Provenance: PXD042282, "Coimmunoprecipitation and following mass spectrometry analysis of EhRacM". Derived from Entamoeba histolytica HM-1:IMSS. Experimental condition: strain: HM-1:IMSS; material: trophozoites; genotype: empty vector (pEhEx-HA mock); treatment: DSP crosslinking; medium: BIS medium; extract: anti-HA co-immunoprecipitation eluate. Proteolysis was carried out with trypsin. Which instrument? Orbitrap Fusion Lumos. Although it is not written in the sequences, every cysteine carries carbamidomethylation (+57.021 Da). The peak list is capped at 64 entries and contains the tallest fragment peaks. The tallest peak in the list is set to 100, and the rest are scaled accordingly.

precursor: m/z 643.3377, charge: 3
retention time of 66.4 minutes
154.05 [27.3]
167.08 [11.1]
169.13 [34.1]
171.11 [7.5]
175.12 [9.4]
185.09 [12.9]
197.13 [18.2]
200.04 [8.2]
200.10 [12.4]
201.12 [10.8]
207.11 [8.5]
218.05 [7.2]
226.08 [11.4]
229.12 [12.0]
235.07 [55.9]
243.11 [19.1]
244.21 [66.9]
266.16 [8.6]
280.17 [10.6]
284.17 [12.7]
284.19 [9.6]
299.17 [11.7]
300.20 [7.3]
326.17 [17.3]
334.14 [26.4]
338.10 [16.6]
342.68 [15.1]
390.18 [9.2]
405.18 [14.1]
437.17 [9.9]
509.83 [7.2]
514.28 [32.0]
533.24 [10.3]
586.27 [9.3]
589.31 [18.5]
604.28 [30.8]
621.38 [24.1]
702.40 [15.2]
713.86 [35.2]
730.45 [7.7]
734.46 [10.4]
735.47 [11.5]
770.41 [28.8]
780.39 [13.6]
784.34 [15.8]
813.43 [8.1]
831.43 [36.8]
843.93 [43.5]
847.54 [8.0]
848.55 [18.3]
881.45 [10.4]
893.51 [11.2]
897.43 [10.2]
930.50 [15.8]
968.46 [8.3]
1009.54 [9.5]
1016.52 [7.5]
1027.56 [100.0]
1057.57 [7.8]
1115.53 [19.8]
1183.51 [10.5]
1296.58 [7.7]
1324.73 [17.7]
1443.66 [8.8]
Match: SM[Oxidation]VAQAPSIPVELSAFHK, probability 99%
Mass error: +2.0 ppm | Backbone bonds with an ion: 11 of 17 | Protein: HEAT repeat domain containing protein (EHI_069480, C4LWN6) | Location: 231-248 | Neutral mass: 1926.991 Da
Peak labels:
- y(9), 1027.56
- b(2), 235.07
- y(7), 831.43
- y(9)++, 514.28
- b(6), 604.28
- b(3), 334.14
- y(5), 589.31
- y(12), 1324.73
- internal-PVE, 326.17
- y(8), 930.50
- y(6), 702.40
- b(4), 405.18
- y(2), 284.17
- internal-VAQ, 299.17
- b(5), 533.24
- y(9)-H2O, 1009.54
- b(6)-H2O, 586.27
- y(2)-H2O, 266.16
- y(7)-H2O, 813.43
Probably co-isolated: QELPPHIFALSEETYR/3 at m/z 644.00, with y(1) 175.12, y(6) 784.34, y(7) 897.43, y(8) 968.46, y(9) 1115.53